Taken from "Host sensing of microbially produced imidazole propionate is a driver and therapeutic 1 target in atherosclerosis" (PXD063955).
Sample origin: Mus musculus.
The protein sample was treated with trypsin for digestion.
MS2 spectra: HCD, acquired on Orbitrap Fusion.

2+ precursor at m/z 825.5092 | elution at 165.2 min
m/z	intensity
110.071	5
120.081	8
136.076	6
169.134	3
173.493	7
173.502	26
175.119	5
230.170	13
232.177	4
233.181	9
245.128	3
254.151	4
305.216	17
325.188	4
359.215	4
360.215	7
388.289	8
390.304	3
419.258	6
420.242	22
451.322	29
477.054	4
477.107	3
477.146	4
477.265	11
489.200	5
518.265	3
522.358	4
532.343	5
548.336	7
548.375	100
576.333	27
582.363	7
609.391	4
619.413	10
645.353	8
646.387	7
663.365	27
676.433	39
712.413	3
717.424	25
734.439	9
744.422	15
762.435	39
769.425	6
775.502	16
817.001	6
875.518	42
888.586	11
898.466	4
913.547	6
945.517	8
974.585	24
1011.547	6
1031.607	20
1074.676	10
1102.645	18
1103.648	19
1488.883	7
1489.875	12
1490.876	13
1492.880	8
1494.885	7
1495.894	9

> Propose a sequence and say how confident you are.
#1 [+304.2071]-DGVSVLVGAPK[+304.2071] - very strong, 99%

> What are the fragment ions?
548.38 → y2
875.52 → b6
762.44 → b5
676.43 → y4
451.32 → y1
663.37 → b4
576.33 → b3
974.59 → b7
420.24 → b1
1031.61 → b8
1103.65 → b9 iso1
1102.65 → b9
305.22 → tag ion
775.50 → y5
744.42 → b5-H2O
477.27 → b2
888.59 → y6
619.41 → y3
734.44 → a5
645.35 → b4-H2O
548.34 → a3
817.00 → parent-NH3^2
325.19 → int(VGAP)